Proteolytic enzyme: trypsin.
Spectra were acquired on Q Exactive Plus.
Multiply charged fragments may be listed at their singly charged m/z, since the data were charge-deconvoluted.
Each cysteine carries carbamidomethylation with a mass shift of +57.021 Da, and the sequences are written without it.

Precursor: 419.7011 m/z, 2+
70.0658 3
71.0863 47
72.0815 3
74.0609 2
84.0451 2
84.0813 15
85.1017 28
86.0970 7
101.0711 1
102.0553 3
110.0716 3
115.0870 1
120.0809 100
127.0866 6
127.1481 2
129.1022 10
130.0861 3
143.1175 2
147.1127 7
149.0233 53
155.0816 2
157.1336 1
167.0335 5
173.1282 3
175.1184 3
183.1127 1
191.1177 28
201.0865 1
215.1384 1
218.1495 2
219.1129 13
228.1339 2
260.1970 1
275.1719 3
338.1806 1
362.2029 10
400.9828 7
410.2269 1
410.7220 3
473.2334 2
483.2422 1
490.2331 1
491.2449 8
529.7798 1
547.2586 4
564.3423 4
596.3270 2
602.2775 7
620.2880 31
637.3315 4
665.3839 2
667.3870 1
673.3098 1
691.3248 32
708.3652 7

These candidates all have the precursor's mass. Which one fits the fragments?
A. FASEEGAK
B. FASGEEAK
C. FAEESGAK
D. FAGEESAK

Final answer: C, FAEESGAK. b and y ions matched: 6 for A, 5 for B, 8 for C and 5 for D.

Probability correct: 99%
What each peak is: y1 = 147.1127, y2 = 218.1495, y3 = 275.1719, y4 = 362.2029, y5 = 491.2449, y6 = 620.2880, y7 = 691.3248, b2 = 219.1129, y1-H2O = 129.1022, y1-NH3 = 130.0861, y5-H2O = 473.2334, y6-H2O = 602.2775, y7-H2O = 673.3098, a2 = 191.1177, internal-AE = 201.0865, imm E-H2O = 84.0451, imm K-NH3 = 84.0813, imm E = 102.0553, imm F = 120.0809